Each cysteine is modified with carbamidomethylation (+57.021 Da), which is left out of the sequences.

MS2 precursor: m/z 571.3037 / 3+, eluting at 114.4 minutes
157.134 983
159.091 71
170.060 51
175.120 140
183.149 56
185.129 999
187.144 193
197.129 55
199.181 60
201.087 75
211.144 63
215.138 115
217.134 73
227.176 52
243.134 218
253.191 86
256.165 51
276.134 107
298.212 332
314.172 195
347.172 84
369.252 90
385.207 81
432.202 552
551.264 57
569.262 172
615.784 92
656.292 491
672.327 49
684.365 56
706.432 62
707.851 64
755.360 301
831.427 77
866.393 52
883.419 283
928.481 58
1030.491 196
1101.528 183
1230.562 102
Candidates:
- ALLALEAFQVSHPCR | 99%
Mods: only the fixed ones
Matched intensity: 87%
Backbone bonds with an ion: 12 of 14
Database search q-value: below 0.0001
From protein: Maleylacetoacetate isomerase (Gstz1, P57113)
Position in protein: 192-206
Taxon: Rattus norvegicus
Order not fixed by the main ion series: A1-L2, P13-C14
Annotation: a_2 (157.13), y_1 (175.12), b_2 (185.13), int LL-28 (199.18), int EA (201.09), int LE-28 (215.14), int LL (227.18), int LE (243.13), int FQ (276.13), b_3 (298.21), int ALE (314.17), int AFQ (347.17), b_4 (369.25), int ALEA (385.21), y_3 (432.20), y_9^2 (551.26), y_4 (569.26), y_10^2 (615.78), y_5 (656.29), y_11^2 (672.33), y_12^2 (707.85), y_6 (755.36), y_7-17 (866.39), y_7 (883.42), y_8 (1030.49), y_9 (1101.53), y_10 (1230.56)

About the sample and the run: Sample origin: Rattus norvegicus. Recorded for this sample: strain: Sprague-Dawley; material: liver; treatment: disulfiram; dose: 100 mg/kg body weight; medium: standard diet; time: 12 weeks. Proteolytic enzyme: trypsin. Instrument and fragmentation method: Q Exactive, HCD.